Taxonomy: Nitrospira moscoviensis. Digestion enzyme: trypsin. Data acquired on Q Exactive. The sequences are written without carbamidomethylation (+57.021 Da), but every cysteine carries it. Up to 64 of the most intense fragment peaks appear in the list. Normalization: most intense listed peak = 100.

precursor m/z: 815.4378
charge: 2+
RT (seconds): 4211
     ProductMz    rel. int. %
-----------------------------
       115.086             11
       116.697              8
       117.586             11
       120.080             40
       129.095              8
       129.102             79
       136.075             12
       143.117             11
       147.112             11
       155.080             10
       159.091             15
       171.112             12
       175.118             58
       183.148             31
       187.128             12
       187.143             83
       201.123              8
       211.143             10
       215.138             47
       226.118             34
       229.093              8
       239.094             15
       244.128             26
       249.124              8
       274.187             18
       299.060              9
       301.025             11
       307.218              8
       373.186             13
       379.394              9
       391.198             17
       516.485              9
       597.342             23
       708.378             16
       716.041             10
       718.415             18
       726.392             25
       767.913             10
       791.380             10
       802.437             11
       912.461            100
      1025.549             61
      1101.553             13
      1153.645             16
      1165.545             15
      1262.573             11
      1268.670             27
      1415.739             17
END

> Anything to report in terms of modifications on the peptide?
None.

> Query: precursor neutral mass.
Mass (neutral) 1628.861 Da, computed as (m/z − 1.00728) × 2.

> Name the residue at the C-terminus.
The residue is arginine (R).

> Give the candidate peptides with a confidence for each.
TLFDKIWESHVVR [0.99]

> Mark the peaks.
120.080  Imm-F
159.091  Imm-W
175.118  y1
187.143  a2
215.138  b2
244.128  DK internal
274.187  y2
391.198  FDK internal
597.342  y5
708.378  y11^2
718.415  b6
726.392  y6
912.461  y7
1025.549  y8
1153.645  y9
1268.670  y10
1415.739  y11